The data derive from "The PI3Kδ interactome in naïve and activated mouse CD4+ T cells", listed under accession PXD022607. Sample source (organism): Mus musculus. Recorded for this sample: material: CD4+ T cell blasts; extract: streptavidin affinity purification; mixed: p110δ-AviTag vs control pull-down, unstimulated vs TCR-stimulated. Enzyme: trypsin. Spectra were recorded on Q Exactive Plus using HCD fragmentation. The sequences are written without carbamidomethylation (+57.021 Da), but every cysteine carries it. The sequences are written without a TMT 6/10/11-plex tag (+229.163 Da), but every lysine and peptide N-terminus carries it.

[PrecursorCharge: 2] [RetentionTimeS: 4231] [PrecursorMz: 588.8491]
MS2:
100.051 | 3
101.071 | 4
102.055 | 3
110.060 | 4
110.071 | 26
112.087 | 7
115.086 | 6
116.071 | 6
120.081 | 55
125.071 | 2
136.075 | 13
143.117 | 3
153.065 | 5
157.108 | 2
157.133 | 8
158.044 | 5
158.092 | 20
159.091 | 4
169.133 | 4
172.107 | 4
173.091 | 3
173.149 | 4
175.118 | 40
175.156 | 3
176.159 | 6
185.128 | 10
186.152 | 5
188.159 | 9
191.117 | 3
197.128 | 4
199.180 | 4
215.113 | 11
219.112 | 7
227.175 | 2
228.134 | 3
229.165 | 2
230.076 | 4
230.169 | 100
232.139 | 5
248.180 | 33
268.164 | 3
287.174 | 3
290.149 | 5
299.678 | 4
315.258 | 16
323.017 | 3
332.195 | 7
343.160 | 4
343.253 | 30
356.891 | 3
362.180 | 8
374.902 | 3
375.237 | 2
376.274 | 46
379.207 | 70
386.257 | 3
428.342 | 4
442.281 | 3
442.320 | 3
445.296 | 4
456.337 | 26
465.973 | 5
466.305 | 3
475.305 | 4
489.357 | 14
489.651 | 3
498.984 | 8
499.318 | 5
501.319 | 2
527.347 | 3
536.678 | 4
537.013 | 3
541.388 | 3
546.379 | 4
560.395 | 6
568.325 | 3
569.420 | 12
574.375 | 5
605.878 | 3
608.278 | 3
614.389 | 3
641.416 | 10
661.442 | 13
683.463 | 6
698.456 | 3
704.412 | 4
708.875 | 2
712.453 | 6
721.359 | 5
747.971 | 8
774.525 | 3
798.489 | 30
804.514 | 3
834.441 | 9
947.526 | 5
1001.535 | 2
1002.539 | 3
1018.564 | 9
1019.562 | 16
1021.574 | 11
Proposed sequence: LLINDFGR - 0.99
PTMs: only the fixed ones
Chemical formula: C51[13C]4H90N13[15N]O14
Theoretical neutral mass: 1175.6865 Da
Explained intensity: 49%
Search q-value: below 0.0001
Protein: Histone RNA hairpin-binding protein (Slbp, P97440)
Location: 99-106
Taxon: Mus musculus
Measured neutral mass: 1175.684 Da
Residues whose order the peaks leave open: none
Peak identities:
mz,ion
112.087,imm(R-NH3)
120.081,imm(F)
157.108,y1-H2O
158.092,y1-NH3
175.118,y1
215.113,y2-NH3
230.169,tag ion
232.139,y2
315.258,a1
343.160,internal IND
343.253,b1
362.180,y3-NH3
379.207,y3
428.342,a2
456.337,b2
569.420,b3
608.278,y5
683.463,b4
721.359,y6
798.489,b5
834.441,y7